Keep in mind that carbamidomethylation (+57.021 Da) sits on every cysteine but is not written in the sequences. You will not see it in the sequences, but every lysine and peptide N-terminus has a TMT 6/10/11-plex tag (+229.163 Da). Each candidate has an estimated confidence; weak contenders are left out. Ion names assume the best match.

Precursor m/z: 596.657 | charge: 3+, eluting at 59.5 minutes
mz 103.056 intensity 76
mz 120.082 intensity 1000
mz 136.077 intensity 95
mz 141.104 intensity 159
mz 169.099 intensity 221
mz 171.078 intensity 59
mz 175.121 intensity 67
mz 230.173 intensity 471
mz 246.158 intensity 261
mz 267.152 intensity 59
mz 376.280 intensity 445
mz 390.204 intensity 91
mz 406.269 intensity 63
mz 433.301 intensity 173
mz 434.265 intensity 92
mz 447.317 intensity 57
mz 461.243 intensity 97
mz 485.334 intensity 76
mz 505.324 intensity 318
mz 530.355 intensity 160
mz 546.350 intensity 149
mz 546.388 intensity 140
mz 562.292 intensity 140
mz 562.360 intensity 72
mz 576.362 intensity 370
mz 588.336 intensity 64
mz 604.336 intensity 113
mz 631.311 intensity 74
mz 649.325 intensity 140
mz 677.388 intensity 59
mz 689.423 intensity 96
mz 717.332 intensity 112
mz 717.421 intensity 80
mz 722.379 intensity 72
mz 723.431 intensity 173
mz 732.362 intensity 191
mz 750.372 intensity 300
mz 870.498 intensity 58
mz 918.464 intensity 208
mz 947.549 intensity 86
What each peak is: 376.28 [y(1) +K] | 505.32 [y(2) +E] | 576.36 [y(3) +A] | 723.43 [y(4) +F] | 870.50 [y(5) +F] | 390.20 [b(1) +C] | 461.24 [b(2) +A] | 562.29 [b(3) +T] | 649.33 [b(4) +S] | 750.37 [b(5) +T] | 918.46 [b(7) +PA] | 631.31 [b(4)-H2O] | 732.36 [b(5)-H2O] | 722.38 [a(5)] | 141.10 [internal-PA-CO] | 169.10 [internal-PA] | 120.08 [imm(F)] | 230.17 [intact tag]
Peptide: CATSTPAFFAEK [99%]
Elemental formula: C75[13C]8H128N16[15N]2O23S
Bonds covered: 10 of 11
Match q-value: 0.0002
From protein: Annexin A1 (Anxa1, P10107)
Measured neutral mass: 1786.949 Da
Residues whose order the peaks leave open: P6-A7

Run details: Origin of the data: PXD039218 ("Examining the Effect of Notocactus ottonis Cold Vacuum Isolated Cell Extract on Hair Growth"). Experimental condition: organism: Mus musculus; material: skin; treatment: vehicle (propylene glycol, ethanol, water); time: 1 week; fraction: 4. Digestion enzyme: trypsin. Note that the data were acquired on Q Exactive with HCD fragmentation.